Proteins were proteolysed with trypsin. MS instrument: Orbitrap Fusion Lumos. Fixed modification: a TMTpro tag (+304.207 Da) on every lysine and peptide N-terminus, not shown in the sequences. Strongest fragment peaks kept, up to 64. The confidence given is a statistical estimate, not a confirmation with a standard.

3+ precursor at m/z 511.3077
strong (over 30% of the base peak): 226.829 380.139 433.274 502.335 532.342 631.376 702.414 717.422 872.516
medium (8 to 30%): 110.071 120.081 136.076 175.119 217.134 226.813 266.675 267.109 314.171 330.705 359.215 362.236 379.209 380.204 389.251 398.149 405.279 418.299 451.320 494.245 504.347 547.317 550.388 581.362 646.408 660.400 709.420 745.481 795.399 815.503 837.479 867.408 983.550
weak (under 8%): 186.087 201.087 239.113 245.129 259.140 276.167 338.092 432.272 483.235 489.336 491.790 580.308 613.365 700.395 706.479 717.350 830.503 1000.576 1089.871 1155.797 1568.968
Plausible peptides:
1. GAVQGIAELITR	very strong
Modified residues: only the fixed ones
Error: -2.7 ppm
Explained intensity: 57%
Bond coverage: 11 of 11
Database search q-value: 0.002
Measured neutral mass: 1530.901 Da
Order taken from the database: none
Fragment matches: 175.119 = y1; 186.087 = internal-QG; 201.087 = internal-AE; 259.140 = y2-NH3; 276.167 = y2; 314.171 = internal-IAE; 362.236 = b1; 389.251 = y3; 405.279 = a2; 433.274 = b2; 491.790 = y9-H2O^2; 502.335 = y4; 504.347 = a3; 532.342 = b3; 613.365 = y5-H2O; 631.376 = y5; 660.400 = b4; 700.395 = b5-NH3; 702.414 = y6; 717.422 = b5; 815.503 = y7; 830.503 = b6; 872.516 = y8; 983.550 = y9-NH3; 1000.576 = y9